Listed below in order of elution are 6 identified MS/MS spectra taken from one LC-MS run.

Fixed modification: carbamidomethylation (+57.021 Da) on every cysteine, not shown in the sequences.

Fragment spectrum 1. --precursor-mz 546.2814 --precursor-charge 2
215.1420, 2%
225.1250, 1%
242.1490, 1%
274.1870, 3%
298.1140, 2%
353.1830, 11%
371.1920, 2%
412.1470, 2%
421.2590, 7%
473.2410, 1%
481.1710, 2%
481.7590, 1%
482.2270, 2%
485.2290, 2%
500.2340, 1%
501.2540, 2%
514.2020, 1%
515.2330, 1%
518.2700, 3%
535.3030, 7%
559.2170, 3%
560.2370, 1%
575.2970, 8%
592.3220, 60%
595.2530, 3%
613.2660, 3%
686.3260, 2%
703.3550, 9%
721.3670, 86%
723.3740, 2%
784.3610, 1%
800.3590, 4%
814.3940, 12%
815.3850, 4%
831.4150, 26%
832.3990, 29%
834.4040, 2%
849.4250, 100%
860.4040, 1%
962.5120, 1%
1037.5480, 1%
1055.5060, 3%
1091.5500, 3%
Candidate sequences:
* EIQEGNFVR (prob. 99%)
Fragment annotation: y2 = 274.1870; y3 = 421.2590; y4 = 535.3030; y5 = 592.3220; y6 = 721.3670; y7 = 849.4250; y8 = 962.5120; y8++ = 481.7590; b3 = 371.1920; b4 = 500.2340; y4-NH3 = 518.2700; y5-NH3 = 575.2970; y6-H2O = 703.3550; y7-H2O = 831.4150; y7-NH3 = 832.3990; y8-NH3++ = 473.2410; b2-H2O = 225.1250; b3-H2O = 353.1830; b4-H2O = 482.2270; b7-H2O = 800.3590; a2 = 215.1420; precursor = 1091.5500; internal IQ = 242.1490

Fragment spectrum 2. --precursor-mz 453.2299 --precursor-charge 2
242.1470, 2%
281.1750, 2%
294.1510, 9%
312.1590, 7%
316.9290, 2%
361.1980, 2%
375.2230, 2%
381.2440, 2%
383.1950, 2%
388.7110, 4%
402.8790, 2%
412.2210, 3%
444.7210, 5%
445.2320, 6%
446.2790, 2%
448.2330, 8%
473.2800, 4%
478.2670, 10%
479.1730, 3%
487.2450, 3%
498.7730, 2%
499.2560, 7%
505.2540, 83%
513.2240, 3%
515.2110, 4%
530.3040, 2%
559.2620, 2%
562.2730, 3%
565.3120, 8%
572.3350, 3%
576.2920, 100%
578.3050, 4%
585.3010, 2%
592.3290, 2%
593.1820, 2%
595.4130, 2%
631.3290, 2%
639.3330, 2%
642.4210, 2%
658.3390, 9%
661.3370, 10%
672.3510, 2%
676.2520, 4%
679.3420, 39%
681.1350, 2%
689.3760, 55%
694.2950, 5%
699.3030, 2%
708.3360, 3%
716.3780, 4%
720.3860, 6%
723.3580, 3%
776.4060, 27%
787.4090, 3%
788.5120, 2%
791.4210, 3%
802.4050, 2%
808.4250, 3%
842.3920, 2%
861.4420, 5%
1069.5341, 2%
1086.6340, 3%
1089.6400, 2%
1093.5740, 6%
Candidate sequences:
* ESLAGSWR (prob. 99%)
Fragment annotation: y2 = 361.1980; y3 = 448.2330; y4 = 505.2540; y5 = 576.2920; y6 = 689.3760; y7 = 776.4060; y7++ = 388.7110; y4-H2O = 487.2450; y5-NH3 = 559.2620; y6-NH3 = 672.3510; b3-H2O = 312.1590; b4-H2O = 383.1950; precursor-NH3++ = 444.7210

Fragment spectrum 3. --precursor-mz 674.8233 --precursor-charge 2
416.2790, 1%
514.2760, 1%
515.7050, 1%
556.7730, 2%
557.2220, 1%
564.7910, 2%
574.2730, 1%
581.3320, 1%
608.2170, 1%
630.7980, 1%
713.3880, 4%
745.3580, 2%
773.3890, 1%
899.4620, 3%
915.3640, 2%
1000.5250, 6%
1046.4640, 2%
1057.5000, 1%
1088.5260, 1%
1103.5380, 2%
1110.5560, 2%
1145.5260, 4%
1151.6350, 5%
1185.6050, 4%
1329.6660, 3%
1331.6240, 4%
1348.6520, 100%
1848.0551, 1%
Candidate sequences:
* YGQTWHCIVGK (prob. 90%)
Fragment annotation: y4 = 416.2790; y6 = 713.3880; y7 = 899.4620; y8 = 1000.5250; y9++ = 564.7910; y10 = 1185.6050; b8 = 1046.4640; b9 = 1145.5260; y9-H2O = 1110.5560; b7-H2O = 915.3640

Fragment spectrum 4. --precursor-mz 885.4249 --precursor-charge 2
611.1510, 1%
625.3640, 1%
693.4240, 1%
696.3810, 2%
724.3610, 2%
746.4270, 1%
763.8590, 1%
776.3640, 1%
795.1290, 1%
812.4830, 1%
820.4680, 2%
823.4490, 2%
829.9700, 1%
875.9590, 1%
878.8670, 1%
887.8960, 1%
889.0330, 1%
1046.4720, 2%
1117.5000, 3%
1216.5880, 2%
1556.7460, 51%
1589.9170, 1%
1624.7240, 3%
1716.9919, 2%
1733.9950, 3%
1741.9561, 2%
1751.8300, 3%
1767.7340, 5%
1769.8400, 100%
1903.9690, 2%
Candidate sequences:
* NVPGWVAGQSPYHSDR (prob. 90%)
Fragment annotation: y9 = 1046.4720; y10 = 1117.5000; y11 = 1216.5880; y14 = 1556.7460; precursor = 1769.8400

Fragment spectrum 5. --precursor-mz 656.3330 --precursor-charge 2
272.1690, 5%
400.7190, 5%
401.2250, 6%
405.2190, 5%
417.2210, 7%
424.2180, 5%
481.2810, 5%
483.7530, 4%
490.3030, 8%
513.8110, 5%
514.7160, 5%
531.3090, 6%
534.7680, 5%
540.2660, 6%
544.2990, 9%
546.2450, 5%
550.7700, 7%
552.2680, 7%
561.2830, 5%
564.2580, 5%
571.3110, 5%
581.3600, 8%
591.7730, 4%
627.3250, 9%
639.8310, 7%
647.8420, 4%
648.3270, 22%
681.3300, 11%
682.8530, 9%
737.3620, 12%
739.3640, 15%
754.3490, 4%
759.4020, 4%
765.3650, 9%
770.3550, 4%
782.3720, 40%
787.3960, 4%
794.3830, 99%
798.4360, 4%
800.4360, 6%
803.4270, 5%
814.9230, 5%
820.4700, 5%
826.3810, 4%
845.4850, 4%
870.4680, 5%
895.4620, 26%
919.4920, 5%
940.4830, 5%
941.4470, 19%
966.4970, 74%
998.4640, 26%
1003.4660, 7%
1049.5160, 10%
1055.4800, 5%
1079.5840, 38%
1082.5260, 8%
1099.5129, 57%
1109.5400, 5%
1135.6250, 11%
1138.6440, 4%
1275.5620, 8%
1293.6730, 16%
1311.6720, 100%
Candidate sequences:
* TMLALTEQYNK (prob. 99%)
Fragment annotation: y3 = 424.2180; y5 = 681.3300; y6 = 782.3720; y7 = 895.4620; y8 = 966.4970; y8++ = 483.7530; y9 = 1079.5840; b4 = 417.2210; precursor = 1311.6720

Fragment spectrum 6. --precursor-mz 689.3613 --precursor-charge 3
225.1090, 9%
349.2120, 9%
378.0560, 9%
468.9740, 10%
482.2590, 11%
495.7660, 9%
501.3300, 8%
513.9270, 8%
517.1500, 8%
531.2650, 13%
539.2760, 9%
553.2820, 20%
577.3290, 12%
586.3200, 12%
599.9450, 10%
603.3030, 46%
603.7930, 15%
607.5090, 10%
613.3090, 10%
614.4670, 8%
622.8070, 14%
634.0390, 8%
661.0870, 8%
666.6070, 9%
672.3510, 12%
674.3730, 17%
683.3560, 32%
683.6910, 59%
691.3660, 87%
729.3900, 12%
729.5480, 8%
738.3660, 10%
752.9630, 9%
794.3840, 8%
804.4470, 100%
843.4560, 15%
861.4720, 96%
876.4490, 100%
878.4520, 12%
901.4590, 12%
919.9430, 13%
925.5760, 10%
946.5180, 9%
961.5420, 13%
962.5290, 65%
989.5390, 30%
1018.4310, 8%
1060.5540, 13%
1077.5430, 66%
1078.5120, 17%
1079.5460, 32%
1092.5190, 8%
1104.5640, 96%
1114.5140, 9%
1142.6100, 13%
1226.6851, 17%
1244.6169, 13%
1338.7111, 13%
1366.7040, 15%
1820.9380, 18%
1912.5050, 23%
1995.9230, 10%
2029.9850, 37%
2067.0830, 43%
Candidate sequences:
* VKLDGTDFIDTGLNDLTTK (prob. 99%)
Fragment annotation: y3 = 349.2120; y5 = 577.3290; y6 = 691.3660; y7 = 804.4470; y8 = 861.4720; y9 = 962.5290; y10 = 1077.5430; y10++ = 539.2760; y17++ = 919.9430; b7 = 729.3900; b8 = 876.4490; b9 = 989.5390; b10 = 1104.5640; b11++ = 603.3030; y8-H2O = 843.4560; b12-H2O = 1244.6169; b12-H2O++ = 622.8070; b15-NH3++ = 794.3840; b17-NH3++ = 901.4590; a9 = 961.5420; precursor-H2O+++ = 683.3560; precursor-NH3+++ = 683.6910

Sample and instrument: The origin of the sample is Phytophthora nicotianae. Recorded for this sample: material: zoospore flagella membrane fraction; time: zoospore stage; medium: V8 liquid medium, then 2% water agar for 7 days, zoospores released in water; extract: membrane-enriched (Mem-PER), SDS-PAGE gel band in-gel tryptic digest. Enzyme used for proteolysis: trypsin. These spectra were measured on timsTOF Pro.